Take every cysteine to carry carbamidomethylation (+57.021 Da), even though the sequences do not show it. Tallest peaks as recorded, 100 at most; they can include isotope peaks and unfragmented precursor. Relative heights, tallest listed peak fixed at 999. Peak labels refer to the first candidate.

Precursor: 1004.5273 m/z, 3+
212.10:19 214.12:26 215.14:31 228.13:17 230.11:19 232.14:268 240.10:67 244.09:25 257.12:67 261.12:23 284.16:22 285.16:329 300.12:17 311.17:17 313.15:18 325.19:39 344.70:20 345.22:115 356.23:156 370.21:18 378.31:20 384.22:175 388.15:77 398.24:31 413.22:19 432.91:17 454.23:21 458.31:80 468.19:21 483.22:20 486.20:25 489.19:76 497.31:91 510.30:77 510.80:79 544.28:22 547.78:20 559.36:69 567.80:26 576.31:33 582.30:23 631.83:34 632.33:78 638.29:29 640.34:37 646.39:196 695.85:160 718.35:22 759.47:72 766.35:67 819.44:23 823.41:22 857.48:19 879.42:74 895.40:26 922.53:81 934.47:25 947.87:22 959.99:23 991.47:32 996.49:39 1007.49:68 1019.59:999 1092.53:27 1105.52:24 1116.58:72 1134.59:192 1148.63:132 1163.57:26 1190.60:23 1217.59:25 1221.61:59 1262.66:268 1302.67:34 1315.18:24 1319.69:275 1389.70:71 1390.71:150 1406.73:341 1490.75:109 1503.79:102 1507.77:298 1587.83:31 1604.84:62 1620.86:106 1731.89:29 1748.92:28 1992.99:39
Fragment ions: 1019.59 is y9, 1406.73 is y13, 285.16 is b3, 1507.77 is y14, 1319.69 is y12, 232.14 is y2, 1262.66 is b12, 646.39 is y6, 1134.59 is b11, 384.22 is b4, 695.85 is b13²⁺, 356.23 is a4, 1390.71 is b13, 1148.63 is y10, 345.22 is y3, 1490.75 is y14-NH3, 1620.86 is y15, 1503.79 is b14, 497.31 is b5, 922.53 is y8, 458.31 is y4, 510.80 is y9²⁺ isotope, 632.33 is b12²⁺ isotope, 510.30 is y9²⁺, 388.15 is internal-SGNE, 1116.58 is b11-H2O, 759.47 is y7, 1389.70 is y13-NH3, 559.36 is y5, 257.12 is internal-QQ, 1604.84 is b15, 996.49 is b19²⁺, 631.83 is b12²⁺, 1302.67 is y12-NH3, 398.24 is internal-ANVI, 215.14 is internal-LT, 567.80 is b11²⁺, 214.12 is internal-NV, 244.09 is internal-NE, 934.47 is b9, 1217.59 is b23-H2O²⁺, 819.44 is b8, 261.12 is internal-PY, 370.21 is internal-IQQ
Match: VANVIQGHDSIQQLTSGNEPYLSTLIGR at M+1 (fairly confident)
Formula: C130H212N38O44 | Calculated mass: 3009.5520 Da | Explained intensity: 81% | Residues the ladder does not order: V1-N3, Q6-H8, S10-I11, G17-N18, G27-R28

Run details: Proteins were digested with trypsin. Spectra from Q Exactive HF.